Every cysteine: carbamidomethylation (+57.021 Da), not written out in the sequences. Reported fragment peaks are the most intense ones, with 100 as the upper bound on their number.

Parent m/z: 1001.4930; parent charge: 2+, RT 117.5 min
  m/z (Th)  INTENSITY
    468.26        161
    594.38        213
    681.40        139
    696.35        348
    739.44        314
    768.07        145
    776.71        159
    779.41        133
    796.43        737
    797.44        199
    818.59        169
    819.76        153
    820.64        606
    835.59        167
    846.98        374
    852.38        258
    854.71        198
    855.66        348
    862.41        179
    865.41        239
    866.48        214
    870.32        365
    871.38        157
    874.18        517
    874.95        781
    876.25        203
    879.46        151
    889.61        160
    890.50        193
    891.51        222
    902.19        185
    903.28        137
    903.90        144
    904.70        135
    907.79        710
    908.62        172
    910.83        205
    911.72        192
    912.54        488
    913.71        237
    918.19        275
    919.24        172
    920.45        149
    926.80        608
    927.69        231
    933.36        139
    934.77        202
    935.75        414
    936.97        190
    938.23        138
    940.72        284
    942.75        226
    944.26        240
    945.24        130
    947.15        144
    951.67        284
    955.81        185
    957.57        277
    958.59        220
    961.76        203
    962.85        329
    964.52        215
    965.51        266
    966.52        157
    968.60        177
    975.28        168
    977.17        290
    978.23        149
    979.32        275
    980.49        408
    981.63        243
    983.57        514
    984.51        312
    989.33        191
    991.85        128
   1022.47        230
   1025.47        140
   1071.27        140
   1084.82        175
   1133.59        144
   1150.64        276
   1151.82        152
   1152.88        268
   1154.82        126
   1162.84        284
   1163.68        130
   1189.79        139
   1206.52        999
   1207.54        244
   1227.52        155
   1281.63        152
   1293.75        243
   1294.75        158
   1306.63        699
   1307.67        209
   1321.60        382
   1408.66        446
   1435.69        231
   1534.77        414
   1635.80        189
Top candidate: GPVNLLSDPEQGVEVTGQY
Confidence: 99%
PTMs: none; Molecular formula: C87H136N22O32; Calculated monoisotopic mass: 2000.9691 Da; Share of listed intensity explained: 28%; Backbone bonds with an ion: 9 of 18; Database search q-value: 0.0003; From protein: Inter-alpha-trypsin inhibitor heavy chain H4 (ITIH4, Q14624); Protein's organism: Homo sapiens; Measured neutral mass: 2000.971 Da; Cleavage: one end was not made by the enzyme; Residues whose order the peaks leave open: G1-L6, P9-E10, G12-V13, G17-Y19
Ion assignments:
mz,ion
468.26,y4
696.35,y6
852.38,y8
980.49,y9
1206.52,y11
1321.60,y12
1408.66,y13
594.38,b6
681.40,b7
796.43,b8
1022.47,b10
1150.64,b11
1306.63,b13
1435.69,b14
1534.77,b15
1635.80,b16
779.41,b8-NH3
1133.59,b11-NH3
797.44,b8 isotope
981.63,y9 isotope
1151.82,b11 isotope
1307.67,b13 isotope

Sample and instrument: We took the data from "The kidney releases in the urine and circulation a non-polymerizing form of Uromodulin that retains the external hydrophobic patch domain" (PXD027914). Source species: Homo sapiens. Conditions of this sample: method: Orbitrap Fusion Lumos, chymotrypsin digest, CID. The digestion used chymotrypsin. Which fragmentation method? CID. Low-resolution MS/MS; allow 0.5 m/z on fragment masses.